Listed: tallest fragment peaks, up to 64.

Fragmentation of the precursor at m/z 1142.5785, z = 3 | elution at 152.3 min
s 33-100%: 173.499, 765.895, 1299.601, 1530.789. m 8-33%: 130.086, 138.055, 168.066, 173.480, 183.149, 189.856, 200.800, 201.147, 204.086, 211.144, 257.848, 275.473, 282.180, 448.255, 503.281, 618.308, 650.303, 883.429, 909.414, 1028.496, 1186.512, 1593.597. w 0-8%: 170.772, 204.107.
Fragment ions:
503.281  y5+
618.308  y6+
1530.789  y14+
765.895  y14++
909.414  b8+
1186.512  b10+
1299.601  b11+
650.303  b11++
130.086  y1-NH3+
883.429  b16-NH3++
183.149  internal IP-CO
211.144  internal IP
282.180  internal PIA
Leading candidate: HDQIASQEYNIPIATTLPPNYLSIQDPTSAK
Probability: 0.60
Neutral mass: 3424.714 Da

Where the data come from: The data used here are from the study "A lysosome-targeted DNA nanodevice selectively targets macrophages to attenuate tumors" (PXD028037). Sample source (organism): Mus musculus. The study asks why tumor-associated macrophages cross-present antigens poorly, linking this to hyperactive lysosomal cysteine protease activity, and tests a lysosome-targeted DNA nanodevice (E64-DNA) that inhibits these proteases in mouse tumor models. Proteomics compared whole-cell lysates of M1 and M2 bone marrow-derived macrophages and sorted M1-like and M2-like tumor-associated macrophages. Digestion of the proteins employed trypsin. Instrument: Orbitrap Fusion Lumos; fragmentation: HCD.